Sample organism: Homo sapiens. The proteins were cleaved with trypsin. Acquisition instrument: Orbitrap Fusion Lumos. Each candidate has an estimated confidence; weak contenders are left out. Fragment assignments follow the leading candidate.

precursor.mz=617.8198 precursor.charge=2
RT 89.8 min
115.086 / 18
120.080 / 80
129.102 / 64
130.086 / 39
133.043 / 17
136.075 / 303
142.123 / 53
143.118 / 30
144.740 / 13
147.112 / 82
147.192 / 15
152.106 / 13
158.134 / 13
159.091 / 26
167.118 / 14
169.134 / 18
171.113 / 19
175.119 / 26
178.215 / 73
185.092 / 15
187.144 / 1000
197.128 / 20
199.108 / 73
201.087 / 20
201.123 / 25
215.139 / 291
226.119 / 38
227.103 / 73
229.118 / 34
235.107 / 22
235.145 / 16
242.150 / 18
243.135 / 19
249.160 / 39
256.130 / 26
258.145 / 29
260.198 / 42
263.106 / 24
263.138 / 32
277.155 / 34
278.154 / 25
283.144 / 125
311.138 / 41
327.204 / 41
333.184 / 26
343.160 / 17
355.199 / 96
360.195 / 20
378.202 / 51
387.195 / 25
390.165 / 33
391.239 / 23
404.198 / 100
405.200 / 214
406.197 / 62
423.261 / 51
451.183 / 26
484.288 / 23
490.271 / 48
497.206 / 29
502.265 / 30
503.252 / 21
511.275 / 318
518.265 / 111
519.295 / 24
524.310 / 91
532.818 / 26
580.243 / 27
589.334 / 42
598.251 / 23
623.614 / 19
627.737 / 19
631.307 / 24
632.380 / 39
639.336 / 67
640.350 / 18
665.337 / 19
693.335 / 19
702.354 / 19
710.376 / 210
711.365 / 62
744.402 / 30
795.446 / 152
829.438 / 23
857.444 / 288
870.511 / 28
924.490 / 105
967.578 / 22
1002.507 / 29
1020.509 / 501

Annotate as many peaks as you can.
y1: 147.112
y2: 260.198
y3: 423.261
y4: 524.310
y5: 639.336
y6: 710.376
y7: 857.444
y8: 1020.509
b2: 215.139
b3: 378.202
y1-H2O: 129.102
y1-NH3: 130.086
y8-H2O: 1002.507
b2-H2O: 197.128
b3-H2O: 360.195
b6-H2O: 693.335
a2: 187.144
internal-LY-CO: 249.160
internal-LY: 277.155
internal-YF-CO: 283.144
internal-YF: 311.138
internal-ADTY: 451.183
internal-YFAD: 497.206
Imm-F: 120.080
Imm-Y: 136.075

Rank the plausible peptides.
TLYFADTYLK [confident, 99%]